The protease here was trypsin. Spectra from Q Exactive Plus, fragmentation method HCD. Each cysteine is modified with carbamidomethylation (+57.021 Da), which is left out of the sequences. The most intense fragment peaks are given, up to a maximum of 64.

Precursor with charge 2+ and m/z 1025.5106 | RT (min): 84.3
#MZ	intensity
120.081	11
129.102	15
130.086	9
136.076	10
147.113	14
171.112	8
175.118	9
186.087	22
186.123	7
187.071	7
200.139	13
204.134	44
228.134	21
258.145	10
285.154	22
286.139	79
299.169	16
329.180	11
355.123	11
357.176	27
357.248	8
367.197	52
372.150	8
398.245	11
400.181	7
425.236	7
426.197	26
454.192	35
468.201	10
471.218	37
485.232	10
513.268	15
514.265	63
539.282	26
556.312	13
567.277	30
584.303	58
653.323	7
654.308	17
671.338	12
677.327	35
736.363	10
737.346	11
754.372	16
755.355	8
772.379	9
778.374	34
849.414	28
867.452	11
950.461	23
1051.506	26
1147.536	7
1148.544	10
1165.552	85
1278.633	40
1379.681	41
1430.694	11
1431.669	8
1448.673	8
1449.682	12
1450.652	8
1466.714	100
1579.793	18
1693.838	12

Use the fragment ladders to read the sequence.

Precursor m/z = 1025.5106, charge = 2+, neutral mass = 2049.007 Da.

y fragments, read from the C-terminus, starting with one water and one proton (19.018):
y1 147.113: +128.095 = K
y2 204.134: +57.021 = G
y3 367.197: +163.063 = Y
y4 514.265: +147.068 = F
y5 677.327: +163.062 = Y
y6 778.374: +101.047 = T
y7 849.414: +71.040 = A
y8 950.461: +101.047 = T
y9 1051.506: +101.045 = T
y10 1165.552: +114.046 = N
y11 1278.633: +113.081 = L/I
y12 1379.681: +101.048 = T
y13 1466.714: +87.033 = S
y14 1579.793: +113.079 = L/I
y15 1693.838: +114.045 = N
Whole peptide (MH+) minus the last y ion: 356.18 = a stretch that the mass alone does not identify

From a start of one proton (1.007), the b ions read from the N-terminal end:
b? 187.071: +186.064 = a gap that may be W, or A + D, or E + G (this step gives no order)
b? 286.139: +99.068 = V
b? 357.176: +71.037 = A
b? 471.218: +114.042 = N
b? 584.303: +113.085 = L/I
b? 671.338: +87.035 = S
b? 772.379: +101.041 = T

That gives {186.064}VANLSTLNTTATYFYGK; these steps do not settle the rest. L is written for L/I.

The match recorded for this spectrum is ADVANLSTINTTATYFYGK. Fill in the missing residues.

AD accounts for the 186.064 gap (calc. 186.064).
Its calculated mass is 2049.005 Da, and the precursor gives 2049.007.

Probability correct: 0.99
Fragment matches: immonium F = 120.081, y1-H2O+ = 129.102, y1-NH3+ = 130.086, immonium Y = 136.076, y1+ = 147.113, internal-VA = 171.112, internal-AN = 186.087, y2-H2O+ = 186.123, b2+ = 187.071, internal-NL-CO = 200.139, y2+ = 204.134, internal-NL = 228.134, a3+ = 258.145, internal-VAN = 285.154, b3+ = 286.139, internal-ANL = 299.169, a4+ = 329.180, b4+ = 357.176, y3+ = 367.197, internal-DVAN = 400.181, b5-NH3+ = 454.192, b5+ = 471.218, y4+ = 514.265, a6+ = 556.312, b6-NH3+ = 567.277, b6+ = 584.303, b7-H2O+ = 653.323, b7-NH3+ = 654.308, b7+ = 671.338, y5+ = 677.327, b8-H2O+ = 754.372, b8-NH3+ = 755.355, b8+ = 772.379, y6+ = 778.374, y7+ = 849.414, b9-H2O+ = 867.452, y8+ = 950.461, y9+ = 1051.506, y10-H2O+ = 1147.536, y10-H2O+ M+1 = 1148.544, y10+ = 1165.552, y11+ = 1278.633, y12+ = 1379.681, y13-NH3+ = 1449.682, y13+ = 1466.714, y14+ = 1579.793, y15+ = 1693.838